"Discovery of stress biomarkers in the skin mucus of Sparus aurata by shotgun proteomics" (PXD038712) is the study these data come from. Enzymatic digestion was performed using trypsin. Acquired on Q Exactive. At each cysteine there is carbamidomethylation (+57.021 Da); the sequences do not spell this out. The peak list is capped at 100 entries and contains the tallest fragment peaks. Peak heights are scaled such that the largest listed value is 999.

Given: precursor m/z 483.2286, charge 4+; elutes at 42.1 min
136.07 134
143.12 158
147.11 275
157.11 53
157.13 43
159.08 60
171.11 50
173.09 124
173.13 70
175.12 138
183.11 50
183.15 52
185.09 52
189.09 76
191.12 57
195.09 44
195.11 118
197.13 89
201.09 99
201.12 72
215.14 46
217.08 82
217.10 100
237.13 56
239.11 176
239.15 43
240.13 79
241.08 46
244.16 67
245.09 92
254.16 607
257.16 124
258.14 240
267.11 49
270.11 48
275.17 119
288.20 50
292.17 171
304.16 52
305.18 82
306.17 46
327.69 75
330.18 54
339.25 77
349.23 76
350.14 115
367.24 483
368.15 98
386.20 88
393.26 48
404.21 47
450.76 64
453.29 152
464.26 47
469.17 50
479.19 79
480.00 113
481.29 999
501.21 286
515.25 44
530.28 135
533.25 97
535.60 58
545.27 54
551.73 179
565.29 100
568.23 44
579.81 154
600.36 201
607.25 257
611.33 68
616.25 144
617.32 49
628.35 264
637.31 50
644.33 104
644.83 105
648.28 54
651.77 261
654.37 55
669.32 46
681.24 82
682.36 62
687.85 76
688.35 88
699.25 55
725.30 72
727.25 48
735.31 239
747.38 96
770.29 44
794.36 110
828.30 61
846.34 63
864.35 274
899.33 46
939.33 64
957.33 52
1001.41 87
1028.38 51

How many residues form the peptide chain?
Peptide length = 16 residues.

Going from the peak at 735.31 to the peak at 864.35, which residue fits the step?
Gap of 129.04 observed, consistent with residue mass 129.04 for glutamate (E).

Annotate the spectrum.
147.11 y1+ | 173.09 int. AE-CO | 175.12 b3-H2O++ | 189.09 int. ES-CO | 201.09 int. AE | 217.08 int. ES | 237.13 b2-NH3+ | 239.11 int. TH | 254.16 b2+ | 257.16 y2-H2O+ | 258.14 y2-NH3+ | 267.11 int. HE | 275.17 y2+ | 306.17 b5-NH3++ | 339.25 a3+ | 349.23 b3-H2O+ | 367.24 b3+ | 368.15 y9+++ | 386.20 y3-H2O+ | 404.21 y3+ | 453.29 a4+ | 464.26 b4-NH3+ | 469.17 int. HESD | 481.29 b4+ | 501.21 y8++ | 515.25 y4-H2O+ | 533.25 y4+ | 551.73 y9++ | 600.36 a5+ | 607.25 y10-H2O++ | 611.33 b5-NH3+ | 616.25 y10++ | 628.35 b5+ | 648.28 y5+ | 651.77 y11++ | 682.36 b6-NH3+ | 725.30 y12++ | 735.31 y6+ | 846.34 y7-H2O+ | 864.35 y7+ | 1001.41 y8+

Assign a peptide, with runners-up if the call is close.
* RPLNFAETHESDEEQK: 99%

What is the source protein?
Calpain small subunit 1-like (LOC115569860, A0A671TVS1), residues 237 to 252.

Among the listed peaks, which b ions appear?
b2, b3, b4 and b5.

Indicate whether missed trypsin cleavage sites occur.
There are none.

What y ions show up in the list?
y1, y2, y3, y4, y5, y6, y7, y8, y9, y10, y11 and y12.